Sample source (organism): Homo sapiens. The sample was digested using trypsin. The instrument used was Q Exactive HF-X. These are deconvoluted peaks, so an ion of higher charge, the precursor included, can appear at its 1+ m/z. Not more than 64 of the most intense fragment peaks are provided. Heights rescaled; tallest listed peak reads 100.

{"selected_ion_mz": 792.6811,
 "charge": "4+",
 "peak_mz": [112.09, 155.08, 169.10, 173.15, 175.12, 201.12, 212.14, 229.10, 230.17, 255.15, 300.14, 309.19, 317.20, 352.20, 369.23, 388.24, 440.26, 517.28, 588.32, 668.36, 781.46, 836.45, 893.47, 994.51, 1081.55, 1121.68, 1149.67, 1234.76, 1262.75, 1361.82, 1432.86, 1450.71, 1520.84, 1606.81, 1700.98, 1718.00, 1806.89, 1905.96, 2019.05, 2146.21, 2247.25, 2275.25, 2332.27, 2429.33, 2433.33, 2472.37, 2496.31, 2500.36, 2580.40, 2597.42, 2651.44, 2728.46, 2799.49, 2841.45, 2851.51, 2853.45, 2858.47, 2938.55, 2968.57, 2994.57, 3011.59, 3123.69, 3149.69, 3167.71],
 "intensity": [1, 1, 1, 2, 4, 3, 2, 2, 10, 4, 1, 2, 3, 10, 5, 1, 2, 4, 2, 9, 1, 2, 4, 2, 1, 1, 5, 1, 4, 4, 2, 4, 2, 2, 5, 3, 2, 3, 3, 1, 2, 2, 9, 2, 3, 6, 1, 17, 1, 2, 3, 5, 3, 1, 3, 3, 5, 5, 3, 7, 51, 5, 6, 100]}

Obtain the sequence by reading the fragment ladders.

The precursor sits at m/z 792.6811 with charge 4+, so the neutral mass is 3166.695 Da.

From a start of water plus a proton (19.018), the y ions read from the C-terminal end:
y1 175.12: +156.10 = R
y3 369.23: +194.11 = tentatively P + P
y4 440.26: +71.03 = A
y6 668.36: +228.10 = possibly D + L/I, or E + V, or M + P, or N + N (order not shown)
y8 836.45: +168.09 = possibly A + P (order not shown)
y9 893.47: +57.02 = G
y10 994.51: +101.04 = T
y11 1081.55: +87.04 = S
y? 1450.71: +369.16 = a stretch that the mass alone does not identify
y? 1606.81: +156.10 = R
y? 1806.89: +200.08 = possibly A + E (order not shown)
y? 1905.96: +99.07 = V
y? 2019.05: +113.09 = L/I
y? 2433.33: +414.28 = possibly G + K(+229.16) (order not shown)
y? 2580.40: +147.07 = F
y? 2651.44: +71.04 = A
y? 2851.51: +200.07 = possibly A + E (order not shown)
Last y -> MH+ (whole peptide): 316.19 = S with the terminal +229.16

b series, read from the N-terminus, starting from a proton (1.007):
b1 317.20: +316.19 = S with the terminal +229.16
b2 388.24: +71.04 = A
b3 517.28: +129.04 = E
b4 588.32: +71.04 = A
b? 1149.67: +561.35 = a stretch that the mass alone does not identify
b? 1262.75: +113.08 = L/I
b? 1361.82: +99.07 = V
b? 1432.86: +71.04 = A
b? 1718.00: +285.14 = possibly E + R, or V + W (order not shown)
b? 2275.25: +557.25 = a stretch that the mass alone does not identify
b? 2332.27: +57.02 = G
b? 2429.33: +97.06 = P
b? 2500.36: +71.03 = A
b? 2597.42: +97.06 = P
b? 2728.46: +131.04 = M
b? 2799.49: +71.03 = A
Delta mass, final b ion to full peptide (MH+ minus water): 350.20 = a stretch that the mass alone does not identify

b 1432.86 plus y 1606.81 differs from the neutral mass plus two protons by 129.04 = E

Sequence with mass gaps: [TMT6plex]-SAEAF<gap 414.28>LVAER<gap 369.16>STGPAPMA<gap 194.11>R. Read L as L or I.

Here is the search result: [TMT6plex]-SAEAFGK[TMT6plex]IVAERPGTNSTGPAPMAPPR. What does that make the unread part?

414.28 = GK[TMT6plex] (calculated 414.279)
369.16 = PGTN (calculated 369.165)
194.11 = PP (calculated 194.106)
Total: 3166.696 Da calculated, 3166.695 Da from the precursor.

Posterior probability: 0.99
Fragment ions: 175.12 y1; 369.23 y3; 440.26 y4; 668.36 y6; 836.45 y8; 893.47 y9; 994.51 y10; 1081.55 y11; 1450.71 y15; 1606.81 y16; 1806.89 y18; 1905.96 y19; 2019.05 y20; 2433.33 y22; 2580.40 y23; 2651.44 y24; 2851.51 y26; 317.20 b1; 388.24 b2; 517.28 b3; 588.32 b4; 1149.67 b7; 1262.75 b8; 1361.82 b9; 1432.86 b10; 781.46 b11++; 1718.00 b12; 2275.25 b18; 2332.27 b19; 2429.33 b20; 2500.36 b21; 2597.42 b22; 2728.46 b23; 2799.49 b24; 255.15 y2-NH3; 352.20 y3-NH3; 1700.98 b12-NH3; 1121.68 a7; 1234.76 a8; 2247.25 a18; 2472.37 a21; 3167.71 prec; 300.14 APM internal; 112.09 imm. R-NH3; 230.17 cleaved tag